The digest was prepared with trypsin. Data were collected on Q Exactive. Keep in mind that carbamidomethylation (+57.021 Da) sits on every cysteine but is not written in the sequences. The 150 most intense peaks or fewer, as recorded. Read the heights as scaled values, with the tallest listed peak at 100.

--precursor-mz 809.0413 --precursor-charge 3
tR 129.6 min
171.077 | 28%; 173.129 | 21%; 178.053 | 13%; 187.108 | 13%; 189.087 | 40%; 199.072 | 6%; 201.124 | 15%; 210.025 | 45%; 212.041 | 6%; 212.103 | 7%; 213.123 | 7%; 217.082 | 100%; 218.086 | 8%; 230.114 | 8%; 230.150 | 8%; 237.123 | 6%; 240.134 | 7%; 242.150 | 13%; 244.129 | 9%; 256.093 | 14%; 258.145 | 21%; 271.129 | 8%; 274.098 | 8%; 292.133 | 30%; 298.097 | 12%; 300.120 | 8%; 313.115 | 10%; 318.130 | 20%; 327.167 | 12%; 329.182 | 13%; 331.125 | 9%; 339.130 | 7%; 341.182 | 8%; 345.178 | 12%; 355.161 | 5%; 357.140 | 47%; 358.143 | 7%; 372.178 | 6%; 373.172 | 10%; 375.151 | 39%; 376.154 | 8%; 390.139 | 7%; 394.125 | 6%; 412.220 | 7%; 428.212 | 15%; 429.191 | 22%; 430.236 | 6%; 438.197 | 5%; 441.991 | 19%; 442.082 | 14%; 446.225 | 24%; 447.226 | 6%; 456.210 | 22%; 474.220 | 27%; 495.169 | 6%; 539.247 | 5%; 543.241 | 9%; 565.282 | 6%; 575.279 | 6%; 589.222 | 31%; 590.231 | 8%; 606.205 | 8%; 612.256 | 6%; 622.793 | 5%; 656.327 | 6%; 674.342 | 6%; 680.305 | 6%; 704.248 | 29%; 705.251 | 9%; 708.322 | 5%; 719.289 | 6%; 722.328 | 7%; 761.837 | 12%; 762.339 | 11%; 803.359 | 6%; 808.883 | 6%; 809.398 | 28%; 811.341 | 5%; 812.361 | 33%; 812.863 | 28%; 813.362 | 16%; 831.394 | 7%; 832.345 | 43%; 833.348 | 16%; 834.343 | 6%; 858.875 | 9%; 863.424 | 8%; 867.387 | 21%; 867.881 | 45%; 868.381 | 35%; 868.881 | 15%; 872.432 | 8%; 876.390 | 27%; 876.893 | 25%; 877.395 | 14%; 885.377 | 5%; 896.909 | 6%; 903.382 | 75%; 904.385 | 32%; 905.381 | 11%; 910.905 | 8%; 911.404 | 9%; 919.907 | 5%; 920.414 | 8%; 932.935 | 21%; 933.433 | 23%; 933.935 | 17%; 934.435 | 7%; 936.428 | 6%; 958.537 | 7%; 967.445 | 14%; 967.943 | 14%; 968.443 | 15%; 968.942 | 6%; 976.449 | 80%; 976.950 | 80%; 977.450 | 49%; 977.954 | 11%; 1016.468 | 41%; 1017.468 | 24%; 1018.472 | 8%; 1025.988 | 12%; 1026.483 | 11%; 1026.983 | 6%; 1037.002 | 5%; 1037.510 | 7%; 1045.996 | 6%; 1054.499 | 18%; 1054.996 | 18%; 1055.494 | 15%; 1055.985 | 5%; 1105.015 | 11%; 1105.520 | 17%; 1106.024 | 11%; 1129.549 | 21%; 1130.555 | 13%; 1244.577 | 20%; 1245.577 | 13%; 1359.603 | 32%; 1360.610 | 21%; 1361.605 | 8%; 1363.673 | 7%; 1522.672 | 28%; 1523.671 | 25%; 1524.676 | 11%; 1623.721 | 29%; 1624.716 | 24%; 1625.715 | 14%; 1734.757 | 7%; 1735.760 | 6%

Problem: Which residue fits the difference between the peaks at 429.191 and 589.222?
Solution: Observed 160.031, residue mass 160.031, matched to cysteine (C) with carbamidomethylation.

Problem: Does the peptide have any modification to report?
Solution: No, there is none to report.

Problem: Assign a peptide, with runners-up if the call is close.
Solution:
#1 TDTGVSLQTYDDLLAKDCHCI - confident, 99%

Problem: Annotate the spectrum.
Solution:
173.129 int SL-CO
187.108 int VS
189.087 a2
199.072 b2-H2O
201.124 int SL
212.103 int QT-H2O
217.082 b2
218.086 b2 isotope
230.114 int QT
240.134 int TGV-H2O
242.150 int LQ
244.129 int KD
258.145 int TGV
292.133 y2
298.097 int CH
300.120 b3-H2O
318.130 b3
329.182 int SLQ
345.178 int TGVS
357.140 b4-H2O
358.143 b4-H2O isotope
373.172 int DTGV
375.151 b4
376.154 b4 isotope
394.125 int YDD
429.191 y3
446.225 a5
447.226 a5 isotope
456.210 b5-H2O
474.220 b5
495.169 int TYDD
543.241 b6-H2O
565.282 y9(2+)
589.222 y4
590.231 y4 isotope
622.793 y10(2+)
656.327 b7-H2O
674.342 b7
680.305 y11(2+)
704.248 y5
705.251 y5 isotope
761.837 y12(2+)
762.339 y12(2+) isotope
803.359 parent-NH3(3+)
812.361 y13(2+)
812.863 y13(2+) isotope
813.362 y13(2+) 2nd isotope
832.345 y6
833.348 y6 isotope
867.387 y14-H2O(2+)
867.881 y14-NH3(2+)
868.381 y14-NH3(2+) isotope
868.881 y14-NH3(2+) 2nd isotope
876.390 y14(2+)
876.893 y14(2+) isotope
877.395 y14(2+) 2nd isotope
885.377 y7-H2O
903.382 y7
904.385 y7 isotope
905.381 y7 2nd isotope
932.935 y15(2+)
933.433 y15(2+) isotope
933.935 y15(2+) 2nd isotope
934.435 y15(2+) 3rd isotope
967.445 y16-H2O(2+)
967.943 y16-H2O(2+) isotope
968.443 y16-H2O(2+) 2nd isotope
968.942 y16-H2O(2+) 3rd isotope
976.449 y16(2+)
976.950 y16(2+) isotope
977.450 y16(2+) 2nd isotope
977.954 y16(2+) 3rd isotope
1016.468 y8
1017.468 y8 isotope
1018.472 y8 2nd isotope
1025.988 y17(2+)
1026.483 y17(2+) isotope
1026.983 y17(2+) 2nd isotope
1054.499 y18(2+)
1054.996 y18(2+) isotope
1055.494 y18(2+) 2nd isotope
1105.015 y19(2+)
1105.520 y19(2+) isotope
1106.024 y19(2+) 2nd isotope
1129.549 y9
1130.555 y9 isotope
1244.577 y10
1245.577 y10 isotope
1359.603 y11
1360.610 y11 isotope
1361.605 y11 2nd isotope
1522.672 y12
1523.671 y12 isotope
1524.676 y12 2nd isotope
1623.721 y13
1624.716 y13 isotope
1625.715 y13 2nd isotope
1734.757 y14-NH3
1735.760 y14-NH3 isotope

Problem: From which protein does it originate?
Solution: Growth/differentiation factor 15 (GDF15, Q99988, Homo sapiens), residues 288 to 308.

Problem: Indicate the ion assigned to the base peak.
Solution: At m/z 217.082 the ion is b2, which denotes the first 2 residues (TD), charge 1+.